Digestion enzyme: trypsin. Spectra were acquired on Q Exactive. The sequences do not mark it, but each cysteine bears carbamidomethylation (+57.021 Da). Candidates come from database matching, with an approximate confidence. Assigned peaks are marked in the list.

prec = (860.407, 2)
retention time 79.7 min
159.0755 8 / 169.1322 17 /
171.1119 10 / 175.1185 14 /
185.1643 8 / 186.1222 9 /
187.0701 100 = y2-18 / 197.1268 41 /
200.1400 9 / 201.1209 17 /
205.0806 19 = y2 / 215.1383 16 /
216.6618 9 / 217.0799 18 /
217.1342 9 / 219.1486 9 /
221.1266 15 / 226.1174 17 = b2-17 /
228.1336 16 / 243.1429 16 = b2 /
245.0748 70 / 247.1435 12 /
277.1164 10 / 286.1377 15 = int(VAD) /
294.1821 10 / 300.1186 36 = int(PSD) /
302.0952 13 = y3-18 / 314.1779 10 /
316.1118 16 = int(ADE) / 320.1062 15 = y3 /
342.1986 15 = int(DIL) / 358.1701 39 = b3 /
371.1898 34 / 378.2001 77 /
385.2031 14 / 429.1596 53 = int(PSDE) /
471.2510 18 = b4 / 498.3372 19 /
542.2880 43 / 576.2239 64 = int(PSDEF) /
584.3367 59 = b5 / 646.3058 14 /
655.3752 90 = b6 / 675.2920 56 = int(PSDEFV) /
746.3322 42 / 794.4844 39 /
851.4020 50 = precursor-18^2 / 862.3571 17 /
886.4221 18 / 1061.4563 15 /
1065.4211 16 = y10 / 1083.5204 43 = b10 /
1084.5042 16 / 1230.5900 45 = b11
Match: NKDILAPSDEFVADEG
Estimated confidence: 99%
Competing matches: none
Mods: none
Cleavages seen: 9 of 15
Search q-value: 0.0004
Measured neutral mass: 1718.799 Da
Residues the ladder does not order: N1-K2, P7-E10, V12-A13, E15-G16